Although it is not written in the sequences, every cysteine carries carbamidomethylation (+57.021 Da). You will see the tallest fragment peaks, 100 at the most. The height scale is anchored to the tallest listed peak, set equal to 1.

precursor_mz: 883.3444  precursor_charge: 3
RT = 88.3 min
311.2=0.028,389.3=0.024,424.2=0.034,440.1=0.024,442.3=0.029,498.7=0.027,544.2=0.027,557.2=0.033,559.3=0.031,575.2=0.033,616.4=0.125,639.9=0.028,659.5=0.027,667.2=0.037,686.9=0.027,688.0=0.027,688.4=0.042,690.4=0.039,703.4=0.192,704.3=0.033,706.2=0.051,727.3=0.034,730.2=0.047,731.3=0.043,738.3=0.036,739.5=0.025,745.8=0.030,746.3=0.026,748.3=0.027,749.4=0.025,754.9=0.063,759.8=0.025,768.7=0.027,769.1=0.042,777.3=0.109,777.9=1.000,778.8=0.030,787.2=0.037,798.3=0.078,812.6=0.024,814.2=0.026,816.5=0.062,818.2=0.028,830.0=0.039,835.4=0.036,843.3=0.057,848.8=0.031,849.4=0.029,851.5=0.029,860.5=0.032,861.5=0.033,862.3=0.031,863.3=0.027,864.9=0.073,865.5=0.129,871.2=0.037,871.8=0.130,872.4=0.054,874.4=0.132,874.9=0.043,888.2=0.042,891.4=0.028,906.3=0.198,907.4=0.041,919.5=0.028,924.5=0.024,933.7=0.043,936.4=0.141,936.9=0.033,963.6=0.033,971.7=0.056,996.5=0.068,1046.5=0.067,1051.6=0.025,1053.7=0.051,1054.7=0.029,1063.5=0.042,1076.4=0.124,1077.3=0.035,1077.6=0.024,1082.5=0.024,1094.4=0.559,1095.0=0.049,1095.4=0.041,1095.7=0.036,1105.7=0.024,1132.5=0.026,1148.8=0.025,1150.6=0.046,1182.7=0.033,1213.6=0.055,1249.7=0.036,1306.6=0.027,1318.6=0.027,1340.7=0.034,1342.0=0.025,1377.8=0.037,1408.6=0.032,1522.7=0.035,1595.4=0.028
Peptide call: ASPM(ox)GDMAEGMPDCEGPTMYDLEK (probable)
PTMs: oxidation on M4
Molecular formula: C107H166N26O42S5
Theoretical neutral mass: 2647.0256 Da
Bonds covered: 8 of 23
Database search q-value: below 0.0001
Protein match: Uncharacterized protein (AB1Y20_000961, A0AB34KAM7)
Protein positions: 20-43
What each peak is: {"996.5": "y8+", "777.9": "y13++", "843.3": "y14++", "871.8": "y15++", "936.4": "y16++", "1095.0": "y19++", "575.2": "b6+", "706.2": "b7+", "777.3": "b8+", "906.3": "b9+", "1094.4": "b11+", "557.2": "b6-H2O+", "1076.4": "b11-H2O+", "907.4": "b9+ 13C", "1077.3": "b11-H2O+ 13C"}

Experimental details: The sample comes from Prymnesium parvum. Sample details: strain: 12B1; material: lyophilized cell pellet; extract: tryptic peptides (urea/SDS lysate). The sample was digested using trypsin. Note that the data were acquired on Orbitrap Fusion with CID fragmentation. Fragment masses are of low resolution, good to about 0.5 m/z.